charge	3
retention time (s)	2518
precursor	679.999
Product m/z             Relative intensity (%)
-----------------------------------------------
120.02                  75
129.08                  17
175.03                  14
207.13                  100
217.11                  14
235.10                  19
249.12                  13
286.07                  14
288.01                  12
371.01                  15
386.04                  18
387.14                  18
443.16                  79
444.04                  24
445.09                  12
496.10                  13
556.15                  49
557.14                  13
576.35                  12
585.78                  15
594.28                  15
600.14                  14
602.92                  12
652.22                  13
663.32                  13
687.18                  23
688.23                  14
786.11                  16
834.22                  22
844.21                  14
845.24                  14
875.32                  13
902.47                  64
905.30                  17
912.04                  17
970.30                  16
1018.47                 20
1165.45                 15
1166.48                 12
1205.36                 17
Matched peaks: y1+ = 175.03, y4+ = 386.04, y5+ = 443.16, y6+ = 556.15, y7+ = 687.18, y8+ = 834.22, y9+ = 905.30, y10+ = 1018.47, y11+ = 1165.45, y12++ = 652.22, y17++ = 902.47, b2+ = 235.10, b11++ = 602.92, a2+ = 207.13, a8+ or y16++ = 845.24, immonium F = 120.02, y5+ iso1 = 444.04, y6+ iso1 = 557.14, y11+ iso1 = 1166.48
Top candidate: SFDSAVEHFLAFMLGGGPR (confidence 0.99)
Modifications: none | Theoretical neutral mass: 2036.9778 Da | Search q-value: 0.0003 | Source protein: Telomere-associated protein RIF1 (Rif1, Q9XZ34) | Position in protein: 235-253 | Species: Drosophila melanogaster | Neutral mass: 2036.975 Da | Residues the ladder does not order: S1-F2, D3-E7, G16-P18

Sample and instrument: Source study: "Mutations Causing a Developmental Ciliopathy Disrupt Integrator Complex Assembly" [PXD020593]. The study covers Drosophila melanogaster and Homo sapiens. The digestion used trypsin. Acquisition was done on Orbitrap Fusion. Fragment masses are of low resolution, good to about 0.5 m/z.